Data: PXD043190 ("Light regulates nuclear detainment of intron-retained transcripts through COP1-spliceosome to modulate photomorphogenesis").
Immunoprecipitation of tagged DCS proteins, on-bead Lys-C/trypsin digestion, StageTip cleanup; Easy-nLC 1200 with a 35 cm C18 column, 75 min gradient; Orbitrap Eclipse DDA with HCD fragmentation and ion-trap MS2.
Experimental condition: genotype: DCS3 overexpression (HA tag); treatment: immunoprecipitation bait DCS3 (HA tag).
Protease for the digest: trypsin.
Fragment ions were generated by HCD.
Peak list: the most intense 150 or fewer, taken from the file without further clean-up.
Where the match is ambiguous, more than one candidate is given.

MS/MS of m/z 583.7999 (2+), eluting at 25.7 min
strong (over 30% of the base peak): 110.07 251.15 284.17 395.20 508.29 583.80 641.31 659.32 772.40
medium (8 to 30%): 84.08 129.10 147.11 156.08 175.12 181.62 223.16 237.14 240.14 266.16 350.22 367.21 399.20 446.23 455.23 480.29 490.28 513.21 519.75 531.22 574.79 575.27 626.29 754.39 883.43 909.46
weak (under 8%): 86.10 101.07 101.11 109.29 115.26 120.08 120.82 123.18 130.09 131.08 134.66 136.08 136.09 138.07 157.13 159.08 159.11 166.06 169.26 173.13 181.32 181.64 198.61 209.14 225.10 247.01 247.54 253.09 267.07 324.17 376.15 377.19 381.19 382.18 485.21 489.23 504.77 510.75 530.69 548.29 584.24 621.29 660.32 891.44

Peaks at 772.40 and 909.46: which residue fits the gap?
The residue mass of histidine (H) is 137.06, which matches the gap of 137.06.

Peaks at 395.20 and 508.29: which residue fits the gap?
The separation is 113.09, consistent with leucine or isoleucine (L/I) at residue mass 113.08.

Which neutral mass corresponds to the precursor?
Multiplying (m/z − 1.00728) by 2 gives a neutral mass of 1165.585 Da.

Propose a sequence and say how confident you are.
ASVHLPYDHK
Reliability: very strong, 99%
Runners-up: n/a

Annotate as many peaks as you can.
84.08 immonium K-17; 86.10 immonium L/I; 101.11 immonium K; 110.07 immonium H; 129.10 y1-18; 130.09 y1-17; 131.08 a2; 136.08 immonium Y; 147.11 y1; 159.08 b2; 209.14 internal VH-28; 223.16 internal HL-28; 225.10 internal DH-28; 237.14 internal VH; 240.14 b3-18; 251.15 internal HL; 253.09 internal DH; 266.16 y2-18; 284.17 y2; 324.17 internal SVH; 350.22 internal VHL; 367.21 a4; 376.15 internal PYD; 377.19 b4-18; 381.19 y3-18; 395.20 b4; 399.20 y3; 446.23 y7-18(2+); 455.23 y7(2+); 480.29 a5; 489.23 internal LPYD; 490.28 b5-18; 504.77 y8(2+); 508.29 b5; 510.75 b9(2+); 513.21 internal PYDH; 574.79 prec-18(2+); 583.80 prec(2+); 641.31 y5-18; 659.32 y5; 660.32 y5 isotope; 754.39 y6-18; 772.40 y6; 883.43 b8; 891.44 y7-18; 909.46 y7

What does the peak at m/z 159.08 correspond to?
The signal at m/z 159.08 is annotated b2: the first 2 residues (AS), charge 1+.

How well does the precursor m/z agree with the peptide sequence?
Calculated m/z 583.8013 implies an error of -2.4 ppm.